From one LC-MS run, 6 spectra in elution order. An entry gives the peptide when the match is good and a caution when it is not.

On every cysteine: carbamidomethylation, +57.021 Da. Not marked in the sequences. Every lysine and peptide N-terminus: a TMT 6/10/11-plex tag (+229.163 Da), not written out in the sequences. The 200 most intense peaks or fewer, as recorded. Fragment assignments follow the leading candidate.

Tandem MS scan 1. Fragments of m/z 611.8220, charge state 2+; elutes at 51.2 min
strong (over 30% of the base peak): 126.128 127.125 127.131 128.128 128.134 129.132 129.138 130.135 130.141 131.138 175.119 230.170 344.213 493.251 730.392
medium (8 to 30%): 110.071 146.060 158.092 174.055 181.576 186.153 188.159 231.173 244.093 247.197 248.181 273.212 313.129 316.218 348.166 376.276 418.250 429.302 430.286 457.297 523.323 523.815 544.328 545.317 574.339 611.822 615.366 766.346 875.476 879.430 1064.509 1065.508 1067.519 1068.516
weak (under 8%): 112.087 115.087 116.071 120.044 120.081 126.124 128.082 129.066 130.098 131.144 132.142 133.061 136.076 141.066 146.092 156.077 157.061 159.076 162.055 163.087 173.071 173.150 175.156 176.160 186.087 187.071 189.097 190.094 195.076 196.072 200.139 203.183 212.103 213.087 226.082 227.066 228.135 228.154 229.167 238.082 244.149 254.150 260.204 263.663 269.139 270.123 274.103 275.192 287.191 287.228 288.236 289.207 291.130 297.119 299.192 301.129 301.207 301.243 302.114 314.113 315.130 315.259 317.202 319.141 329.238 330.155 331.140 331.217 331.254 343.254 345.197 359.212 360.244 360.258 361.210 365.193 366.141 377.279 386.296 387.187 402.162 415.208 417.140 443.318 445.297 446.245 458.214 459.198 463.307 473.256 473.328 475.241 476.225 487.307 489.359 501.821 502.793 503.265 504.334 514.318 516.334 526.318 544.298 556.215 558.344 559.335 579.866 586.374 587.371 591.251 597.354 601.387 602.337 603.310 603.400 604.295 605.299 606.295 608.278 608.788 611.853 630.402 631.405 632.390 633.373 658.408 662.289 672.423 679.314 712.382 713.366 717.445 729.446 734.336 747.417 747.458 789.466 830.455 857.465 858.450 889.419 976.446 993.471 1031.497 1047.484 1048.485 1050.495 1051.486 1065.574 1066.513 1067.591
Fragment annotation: 175.119 is y1 +R, 365.193 is y2 +W[Trp->Kynurenin], 493.251 is y3 +Q, 608.278 is y4 +D, 679.314 is y5 +A, 766.346 is y6 +S, 879.430 is y7 +L, 344.213 is b1 +N, 457.297 is b2 +L, 544.328 is b3 +S, 615.366 is b4 +A, 730.392 is b5 +D, 858.450 is b6 +Q, 158.092 is y1-NH3, 348.166 is y2-NH3, 475.241 is y3-H2O, 476.225 is y3-NH3, 591.251 is y4-NH3, 662.289 is y5-NH3, 526.318 is b3-H2O, 597.354 is b4-H2O, 712.382 is b5-H2O, 713.366 is b5-NH3, 1031.497 is b7-NH3, 316.218 is a1, 429.302 is a2, 516.334 is a3, 587.371 is a4, 830.455 is a6, 603.310 is precursor-NH3^2, 611.822 is precursor^2, 274.103 is internal SAD, 315.130 is internal ADQ, 387.187 is internal LSAD, 402.162 is internal SADQ, 112.087 is imm(R-NH3), 230.170 is intact tag, 126.124 is tag reporter, 126.128 is tag reporter, 127.125 is tag reporter, 127.131 is tag reporter, 128.128 is tag reporter, 128.134 is tag reporter, 129.132 is tag reporter, 129.138 is tag reporter, 130.135 is tag reporter, 130.141 is tag reporter, 131.138 is tag reporter, 131.144 is tag reporter, 132.142 is tag reporter+i, 231.173 is intact tag+i
Top candidate: NLSADQW[Trp->Kynurenin]R (confidence 90%)
Molecular formula: C49[13C]4H84N15[15N]O17
Protein match: Nck-associated protein 1 (Nckap1, P28660)

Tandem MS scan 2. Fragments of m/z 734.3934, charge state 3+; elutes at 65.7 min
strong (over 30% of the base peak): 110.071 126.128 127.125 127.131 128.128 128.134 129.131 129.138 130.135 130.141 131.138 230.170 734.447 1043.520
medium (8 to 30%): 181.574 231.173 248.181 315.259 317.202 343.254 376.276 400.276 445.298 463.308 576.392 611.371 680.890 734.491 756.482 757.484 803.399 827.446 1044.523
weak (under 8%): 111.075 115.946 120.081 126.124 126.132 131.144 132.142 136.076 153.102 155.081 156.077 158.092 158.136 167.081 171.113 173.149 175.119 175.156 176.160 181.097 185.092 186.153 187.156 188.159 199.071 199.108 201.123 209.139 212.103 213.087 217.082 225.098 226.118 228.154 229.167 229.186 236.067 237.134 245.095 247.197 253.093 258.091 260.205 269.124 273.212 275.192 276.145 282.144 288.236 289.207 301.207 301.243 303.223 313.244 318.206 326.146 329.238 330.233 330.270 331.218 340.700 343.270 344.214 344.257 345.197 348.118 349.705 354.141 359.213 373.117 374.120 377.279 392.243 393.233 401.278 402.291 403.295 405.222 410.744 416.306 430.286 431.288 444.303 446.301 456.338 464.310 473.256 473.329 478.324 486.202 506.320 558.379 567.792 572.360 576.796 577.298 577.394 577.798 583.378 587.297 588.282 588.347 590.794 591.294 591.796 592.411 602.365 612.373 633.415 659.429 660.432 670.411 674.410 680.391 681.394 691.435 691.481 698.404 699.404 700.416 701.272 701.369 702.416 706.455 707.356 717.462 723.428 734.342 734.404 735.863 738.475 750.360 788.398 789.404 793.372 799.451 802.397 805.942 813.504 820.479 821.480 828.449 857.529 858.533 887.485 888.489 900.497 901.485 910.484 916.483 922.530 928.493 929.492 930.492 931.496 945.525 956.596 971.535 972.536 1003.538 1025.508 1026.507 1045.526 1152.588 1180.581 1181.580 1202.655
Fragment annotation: 376.276 is y1 +K, 463.308 is y2 +S, 576.392 is y3 +I, 723.428 is y4 +M[Oxidation], 820.479 is y5 +P, 410.744 is y5^2, 343.254 is b1 +L, 400.276 is b2 +G, 611.371 is b4 +PN, 698.404 is b5 +S, 827.446 is b6 +E, 928.493 is b7 +T, 1043.520 is b8 +D, 1180.581 is b9 +H, 590.794 is b9^2, 445.298 is y2-H2O, 558.379 is y3-H2O, 659.429 is y4-CH4SO, 756.482 is y5-CH4SO, 857.529 is y6-CH4SO, 956.596 is y7-CH4SO, 680.391 is b5-H2O, 910.484 is b7-H2O, 1025.508 is b8-H2O, 315.259 is a1, 583.378 is a4, 670.411 is a5, 799.451 is a6, 900.497 is a7, 1152.588 is a9, 269.124 is internal GPN, 354.141 is internal TDH, 110.071 is imm(H), 230.170 is intact tag, 126.124 is tag reporter, 126.128 is tag reporter, 126.132 is tag reporter, 127.125 is tag reporter, 127.131 is tag reporter, 128.128 is tag reporter, 128.134 is tag reporter, 129.131 is tag reporter, 129.138 is tag reporter, 130.135 is tag reporter, 130.141 is tag reporter, 131.138 is tag reporter, 131.144 is tag reporter, 111.075 is imm(H)+i, 132.142 is tag reporter+i, 231.173 is intact tag+i, 344.257 is b1+i, 377.279 is y1+i, 401.278 is b2+i, 446.301 is y2-H2O+i, 464.310 is y2+i, 577.394 is y3+i, 591.294 is b9^2+i, 591.796 is b9^2+2i, 612.373 is b4+i, 660.432 is y4-CH4SO+i, 681.394 is b5-H2O+i, 699.404 is b5+i, 757.484 is y5-CH4SO+i, 821.480 is y5+i, 828.449 is b6+i, 858.533 is y6-CH4SO+i, 929.492 is b7+i, 930.492 is b7+2i, 1026.507 is b8-H2O+i, 1044.523 is b8+i, 1045.526 is b8+2i, 1181.580 is b9+i
Top candidate: LGPNSETDHVTPM[Oxidation]ISK picked at isotope +1 (confidence 99%)
Molecular formula: C89[13C]8H160N22[15N]2O31S
Protein match: Triple functional domain protein (Trio, Q0KL02)

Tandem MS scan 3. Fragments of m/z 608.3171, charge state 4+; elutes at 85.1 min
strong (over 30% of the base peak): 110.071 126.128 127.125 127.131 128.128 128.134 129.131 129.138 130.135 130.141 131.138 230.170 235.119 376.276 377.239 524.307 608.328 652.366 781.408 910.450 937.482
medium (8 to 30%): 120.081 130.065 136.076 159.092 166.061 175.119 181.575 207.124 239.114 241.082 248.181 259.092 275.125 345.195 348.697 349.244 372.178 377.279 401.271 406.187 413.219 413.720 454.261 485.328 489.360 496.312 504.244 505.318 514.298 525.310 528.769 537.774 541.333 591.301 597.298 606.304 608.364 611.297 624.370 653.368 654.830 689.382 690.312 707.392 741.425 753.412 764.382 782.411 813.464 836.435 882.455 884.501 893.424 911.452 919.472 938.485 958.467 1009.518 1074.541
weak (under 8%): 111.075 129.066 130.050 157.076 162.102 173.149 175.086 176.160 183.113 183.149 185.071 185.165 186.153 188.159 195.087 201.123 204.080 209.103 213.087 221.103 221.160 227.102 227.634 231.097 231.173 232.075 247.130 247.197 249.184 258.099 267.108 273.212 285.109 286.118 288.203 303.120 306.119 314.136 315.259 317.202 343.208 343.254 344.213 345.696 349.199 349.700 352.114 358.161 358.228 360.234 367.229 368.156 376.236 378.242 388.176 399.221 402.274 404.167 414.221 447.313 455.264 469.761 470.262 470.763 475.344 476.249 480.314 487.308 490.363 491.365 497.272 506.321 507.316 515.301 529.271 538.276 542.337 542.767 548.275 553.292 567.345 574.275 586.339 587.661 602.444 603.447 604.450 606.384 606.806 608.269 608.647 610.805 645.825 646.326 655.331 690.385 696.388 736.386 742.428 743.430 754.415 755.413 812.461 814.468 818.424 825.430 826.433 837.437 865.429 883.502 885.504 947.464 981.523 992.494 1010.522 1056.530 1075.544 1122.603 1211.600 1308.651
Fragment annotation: 376.276 is y1 +K, 505.318 is y2 +E, 707.392 is y3 +W[Oxidation], 836.435 is y4 +E, 937.482 is y5 +T, 1074.541 is y6 +H, 537.774 is y6^2, 1211.600 is y7 +H, 606.304 is y7^2, 1308.651 is y8 +P, 654.830 is y8^2, 825.430 is y11^2 +EVI, 377.239 is b1 +F, 524.307 is b2 +F, 652.366 is b3 +Q, 781.408 is b4 +E, 910.450 is b5 +E, 1009.518 is b6 +V, 1122.603 is b7 +I, 487.308 is y2-H2O, 689.382 is y3-H2O, 345.195 is y3-H2O^2, 818.424 is y4-H2O, 919.472 is y5-H2O, 1056.530 is y6-H2O, 528.769 is y6-H2O^2, 597.298 is y7-H2O^2, 645.825 is y8-H2O^2, 764.382 is b4-NH3, 893.424 is b5-NH3, 992.494 is b6-NH3, 349.244 is a1, 496.312 is a2, 624.370 is a3, 753.412 is a4, 882.455 is a5, 981.523 is a6, 207.124 is internal PH-CO, 213.087 is internal TE-H2O, 221.103 is internal HT-H2O, 231.097 is internal TE, 235.119 is internal PH, 239.114 is internal HT, 241.082 is internal EE-H2O, 247.130 is internal HH-CO, 259.092 is internal EE, 275.125 is internal HH, 358.161 is internal EEV, 368.156 is internal HTE, 372.178 is internal PHH, 110.071 is imm(H), 120.081 is imm(F), 159.092 is imm(W), 230.170 is intact tag, 126.128 is tag reporter, 127.125 is tag reporter, 127.131 is tag reporter, 128.128 is tag reporter, 128.134 is tag reporter, 129.131 is tag reporter, 129.138 is tag reporter, 130.135 is tag reporter, 130.141 is tag reporter, 131.138 is tag reporter, 111.075 is imm(H)+i, 231.173 is intact tag+i, 345.696 is y3-H2O^2+i, 377.279 is y1+i, 378.242 is b1+i, 506.321 is y2+i, 525.310 is b2+i, 529.271 is y6-H2O^2+i, 538.276 is y6^2+i, 606.806 is y7^2+i, 646.326 is y8-H2O^2+i, 653.368 is b3+i, 655.331 is y8^2+i, 690.385 is y3-H2O+i, 754.415 is a4+i, 755.413 is a4+2i, 782.411 is b4+i, 837.437 is y4+i, 911.452 is b5+i, 938.485 is y5+i, 1010.522 is b6+i, 1075.544 is y6+i
Top candidate: FFQEEVIPHHTEW[Oxidation]EK (confidence 90%)
Molecular formula: C108[13C]8H166N24[15N]2O31
Protein match: Long-chain specific acyl-CoA dehydrogenase, mitochondrial (Acadl, P51174)

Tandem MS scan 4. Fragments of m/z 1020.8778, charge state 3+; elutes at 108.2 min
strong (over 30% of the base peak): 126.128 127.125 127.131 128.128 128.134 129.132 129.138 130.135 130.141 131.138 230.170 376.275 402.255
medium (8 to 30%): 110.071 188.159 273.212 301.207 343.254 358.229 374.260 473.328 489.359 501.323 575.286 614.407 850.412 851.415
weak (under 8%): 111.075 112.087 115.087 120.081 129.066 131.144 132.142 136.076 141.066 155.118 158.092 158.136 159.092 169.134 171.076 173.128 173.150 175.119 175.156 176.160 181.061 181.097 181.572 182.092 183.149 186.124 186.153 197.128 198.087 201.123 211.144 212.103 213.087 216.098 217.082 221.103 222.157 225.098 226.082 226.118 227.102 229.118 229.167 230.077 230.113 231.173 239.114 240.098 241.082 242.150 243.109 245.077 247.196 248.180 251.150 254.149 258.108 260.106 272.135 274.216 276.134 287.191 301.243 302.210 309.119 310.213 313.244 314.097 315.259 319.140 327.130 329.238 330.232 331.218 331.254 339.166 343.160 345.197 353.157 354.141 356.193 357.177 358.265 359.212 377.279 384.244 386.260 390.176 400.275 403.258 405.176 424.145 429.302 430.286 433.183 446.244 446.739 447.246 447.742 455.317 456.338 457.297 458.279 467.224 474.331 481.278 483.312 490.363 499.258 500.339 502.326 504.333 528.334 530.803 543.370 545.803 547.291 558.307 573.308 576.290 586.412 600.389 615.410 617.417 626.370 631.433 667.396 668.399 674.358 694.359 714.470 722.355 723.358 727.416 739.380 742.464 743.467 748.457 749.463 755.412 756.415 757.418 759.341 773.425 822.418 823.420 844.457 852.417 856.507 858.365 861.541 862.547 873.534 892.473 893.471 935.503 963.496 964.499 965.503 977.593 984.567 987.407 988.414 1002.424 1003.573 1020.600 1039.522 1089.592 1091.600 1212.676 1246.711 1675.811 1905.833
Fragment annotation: 376.275 is y1 +K, 489.359 is y2 +L, 617.417 is y3 +Q, 748.457 is y4 +M, 861.541 is y5 +L, 1246.711 is y8 +RND, 301.207 is b1 +A, 402.255 is b2 +T, 501.323 is b3 +V, 614.407 is b4 +L, 742.464 is b5 +Q, 856.507 is b6 +N, 984.567 is b7 +Q, 1212.676 is b9 +LD, 358.265 is y1-H2O, 600.389 is y3-NH3, 384.244 is b2-H2O, 483.312 is b3-H2O, 273.212 is a1, 374.260 is a2, 473.328 is a3, 586.412 is a4, 714.470 is a5, 343.160 is internal NDL, 356.193 is internal LQN, 357.177 is internal QLD, 499.258 is internal RNDL, 112.087 is imm(R-NH3), 230.170 is intact tag, 126.128 is tag reporter, 127.125 is tag reporter, 127.131 is tag reporter, 128.128 is tag reporter, 128.134 is tag reporter, 129.132 is tag reporter, 129.138 is tag reporter, 130.135 is tag reporter, 130.141 is tag reporter, 131.138 is tag reporter, 131.144 is tag reporter, 132.142 is tag reporter+i, 231.173 is intact tag+i, 274.216 is a1+i, 302.210 is b1+i, 377.279 is y1+i, 403.258 is b2+i, 474.331 is a3+i, 490.363 is y2+i, 502.326 is b3+i, 615.410 is b4+i, 743.467 is b5+i, 749.463 is y4+i, 862.547 is y5+i
Top candidate: ATVLQNQLDESQQERNDLMQLK picked at isotope +1 (confidence 99%)
Molecular formula: C123[13C]8H221N35[15N]2O44S
Protein match: Calcium-binding and coiled-coil domain-containing protein 1 (Calcoco1, Q8CGU1)

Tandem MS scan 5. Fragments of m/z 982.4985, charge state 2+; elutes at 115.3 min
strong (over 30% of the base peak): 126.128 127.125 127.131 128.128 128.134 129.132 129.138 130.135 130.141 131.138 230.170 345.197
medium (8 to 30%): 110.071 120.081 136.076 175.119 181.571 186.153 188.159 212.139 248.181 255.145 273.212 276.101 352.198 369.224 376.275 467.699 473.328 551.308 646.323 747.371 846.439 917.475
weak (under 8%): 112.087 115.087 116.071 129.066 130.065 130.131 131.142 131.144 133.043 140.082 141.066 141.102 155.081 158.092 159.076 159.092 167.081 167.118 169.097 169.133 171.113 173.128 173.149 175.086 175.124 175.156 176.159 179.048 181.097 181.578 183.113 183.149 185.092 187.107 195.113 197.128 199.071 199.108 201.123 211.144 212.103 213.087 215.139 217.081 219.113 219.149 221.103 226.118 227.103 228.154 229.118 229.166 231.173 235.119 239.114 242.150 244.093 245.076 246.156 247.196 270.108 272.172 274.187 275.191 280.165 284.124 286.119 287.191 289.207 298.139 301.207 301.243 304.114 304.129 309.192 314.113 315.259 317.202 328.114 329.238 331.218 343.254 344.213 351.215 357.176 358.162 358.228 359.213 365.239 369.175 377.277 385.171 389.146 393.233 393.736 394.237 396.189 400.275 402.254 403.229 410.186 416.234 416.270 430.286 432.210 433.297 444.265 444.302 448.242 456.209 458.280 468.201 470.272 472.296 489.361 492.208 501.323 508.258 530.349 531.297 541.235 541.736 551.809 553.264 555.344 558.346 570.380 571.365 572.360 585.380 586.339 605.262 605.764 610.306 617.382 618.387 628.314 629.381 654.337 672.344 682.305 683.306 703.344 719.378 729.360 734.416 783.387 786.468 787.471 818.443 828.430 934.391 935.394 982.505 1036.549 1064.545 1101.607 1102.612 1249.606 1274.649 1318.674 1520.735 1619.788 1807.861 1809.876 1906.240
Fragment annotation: 175.119 is y1 +R, 272.172 is y2 +P, 369.224 is y3 +P, 470.272 is y4 +T, 672.344 is y5 +W[Oxidation], 1318.674 is y11, 1520.735 is y13 +SD, 345.197 is b1 +D, 444.265 is b2 +V, 531.297 is b3 +S, 646.323 is b4 +D, 747.371 is b5 +T, 846.439 is b6 +V, 917.475 is b7 +A, 1064.545 is b8 +F, 158.092 is y1-NH3, 255.145 is y2-NH3, 351.215 is y3-H2O, 352.198 is y3-NH3, 654.337 is y5-H2O, 628.314 is b4-H2O, 729.360 is b5-H2O, 828.430 is b6-H2O, 1274.649 is b10-H2O, 317.202 is a1, 416.270 is a2, 719.378 is a5, 818.443 is a6, 1036.549 is a8, 982.505 is precursor^2, 304.114 is internal SDT, 112.087 is imm(R-NH3), 120.081 is imm(F), 159.092 is imm(W), 230.170 is intact tag, 126.128 is tag reporter, 127.125 is tag reporter, 127.131 is tag reporter, 128.128 is tag reporter, 128.134 is tag reporter, 129.132 is tag reporter, 129.138 is tag reporter, 130.131 is tag reporter, 130.135 is tag reporter, 130.141 is tag reporter, 131.138 is tag reporter, 131.142 is tag reporter, 131.144 is tag reporter, 231.173 is intact tag+i
Top candidate: DVSDTVAFVEW[Oxidation]TPPR (confidence 75%)

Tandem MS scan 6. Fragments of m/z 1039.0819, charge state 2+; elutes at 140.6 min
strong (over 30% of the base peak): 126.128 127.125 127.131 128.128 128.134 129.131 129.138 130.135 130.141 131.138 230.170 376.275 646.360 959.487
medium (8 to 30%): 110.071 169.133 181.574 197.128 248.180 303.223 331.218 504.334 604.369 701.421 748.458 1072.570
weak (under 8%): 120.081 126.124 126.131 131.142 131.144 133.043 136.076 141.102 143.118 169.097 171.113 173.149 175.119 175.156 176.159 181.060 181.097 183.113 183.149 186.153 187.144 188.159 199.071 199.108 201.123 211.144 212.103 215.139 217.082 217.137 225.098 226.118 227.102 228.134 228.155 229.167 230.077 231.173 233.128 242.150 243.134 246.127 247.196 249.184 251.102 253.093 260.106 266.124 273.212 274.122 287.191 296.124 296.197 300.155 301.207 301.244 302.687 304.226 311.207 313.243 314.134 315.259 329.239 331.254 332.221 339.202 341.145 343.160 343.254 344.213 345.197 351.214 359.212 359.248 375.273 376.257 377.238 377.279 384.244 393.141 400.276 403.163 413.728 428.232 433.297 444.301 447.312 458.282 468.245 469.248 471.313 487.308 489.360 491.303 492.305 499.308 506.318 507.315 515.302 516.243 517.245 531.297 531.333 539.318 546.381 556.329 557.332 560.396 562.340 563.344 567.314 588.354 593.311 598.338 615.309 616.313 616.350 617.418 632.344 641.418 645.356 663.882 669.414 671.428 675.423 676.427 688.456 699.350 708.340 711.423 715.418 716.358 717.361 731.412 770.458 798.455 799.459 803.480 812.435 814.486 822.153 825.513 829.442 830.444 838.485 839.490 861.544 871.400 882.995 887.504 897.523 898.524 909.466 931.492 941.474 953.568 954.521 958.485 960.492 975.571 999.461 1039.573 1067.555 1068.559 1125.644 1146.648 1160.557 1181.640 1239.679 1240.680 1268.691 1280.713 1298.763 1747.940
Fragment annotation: 376.275 is y1 +K, 491.303 is y2 +D, 562.340 is y3 +A, 675.423 is y4 +L, 838.485 is y5 +Y, 1067.555 is y7 +ND, 331.218 is b1 +T, 499.308 is b3 +PA, 556.329 is b4 +G, 669.414 is b5 +L, 798.455 is b6 +Q[Deamidated], 897.523 is b7 +V, 1239.679 is b10 +LND, 359.248 is y1-NH3, 303.223 is a1, 400.276 is a2, 471.313 is a3, 641.418 is a5, 770.458 is a6, 226.118 is internal PAG, 242.150 is internal AGL, 300.155 is internal GLQ[Deamidated], 339.202 is internal PAGL, 343.160 is internal LND, 393.141 is internal NDY, 468.245 is internal PAGLQ[Deamidated], 567.314 is internal PAGLQ[Deamidated]V, 136.076 is imm(Y), 230.170 is intact tag, 126.124 is tag reporter, 126.128 is tag reporter, 126.131 is tag reporter, 127.125 is tag reporter, 127.131 is tag reporter, 128.128 is tag reporter, 128.134 is tag reporter, 129.131 is tag reporter, 129.138 is tag reporter, 130.135 is tag reporter, 130.141 is tag reporter, 131.138 is tag reporter, 131.142 is tag reporter, 131.144 is tag reporter, 231.173 is intact tag+i, 304.226 is a1+i, 332.221 is b1+i, 377.279 is y1+i, 469.248 is internal PAGLQ[Deamidated]+i, 492.305 is y2+i, 557.332 is b4+i, 563.344 is y3+i, 676.427 is y4+i, 799.459 is b6+i, 839.490 is y5+i, 898.524 is b7+i, 1240.680 is b10+i
Top candidate: TPAGLQ[Deamidated]VLNDYLADK (confidence 98%)
Molecular formula: C88[13C]8H155N19[15N]2O29

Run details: Taxon: Mus musculus. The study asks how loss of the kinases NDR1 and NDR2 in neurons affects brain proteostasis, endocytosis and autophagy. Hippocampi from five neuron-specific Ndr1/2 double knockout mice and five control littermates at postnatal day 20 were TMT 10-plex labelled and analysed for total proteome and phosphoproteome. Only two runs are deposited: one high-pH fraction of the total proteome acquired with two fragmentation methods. The sample: strain: C57BL/6J background; material: hippocampus; time: postnatal day 20; extract: total proteome (phospho-enrichment flow-through), high-pH reversed-phase fraction; tmt mix: 5 control and 5 Ndr1/2 double knockout hippocampi; fraction: high-pH fraction 4. Cleaved with trypsin. Measured on Orbitrap Eclipse (HCD).